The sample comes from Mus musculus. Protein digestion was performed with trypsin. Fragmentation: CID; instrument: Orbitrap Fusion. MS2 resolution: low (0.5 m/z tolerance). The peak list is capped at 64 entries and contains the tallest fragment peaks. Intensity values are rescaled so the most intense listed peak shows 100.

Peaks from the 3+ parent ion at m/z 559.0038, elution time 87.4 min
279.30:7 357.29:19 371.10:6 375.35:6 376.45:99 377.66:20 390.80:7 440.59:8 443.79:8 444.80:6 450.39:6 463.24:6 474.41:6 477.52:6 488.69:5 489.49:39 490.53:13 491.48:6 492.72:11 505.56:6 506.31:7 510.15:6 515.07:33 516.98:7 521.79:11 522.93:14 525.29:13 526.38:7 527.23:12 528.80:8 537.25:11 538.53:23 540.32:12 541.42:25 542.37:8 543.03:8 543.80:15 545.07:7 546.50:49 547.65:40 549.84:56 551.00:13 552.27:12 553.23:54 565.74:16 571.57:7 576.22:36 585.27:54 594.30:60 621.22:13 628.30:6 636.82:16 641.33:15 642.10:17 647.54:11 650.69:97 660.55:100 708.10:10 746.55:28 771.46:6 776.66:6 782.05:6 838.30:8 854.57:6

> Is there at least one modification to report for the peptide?
Yes, namely a TMT 6/10/11-plex tag on K13.

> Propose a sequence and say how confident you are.
RLTVTSLQETGLK(tmt) [confident]

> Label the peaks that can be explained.
- 376.45: y1+
- 489.49: y2+
- 546.50: y3+
- 647.54: y4+
- 776.66: y5+
- 571.57: b5+
- 771.46: b7+
- 450.39: b8++
- 515.07: b9++
- 565.74: b10++
- 594.30: b11++
- 650.69: b12++
- 490.53: y2+ isotope

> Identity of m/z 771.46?
For m/z 771.46, the assignment is b7+: the first 7 residues (RLTVTSL), charge 1+.

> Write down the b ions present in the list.
b5, b7, b8, b9, b10, b11 and b12.

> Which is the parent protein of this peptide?
Filamin-C (Flnc, Q8VHX6), residues 2411 to 2423.

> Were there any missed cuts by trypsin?
1, after R1.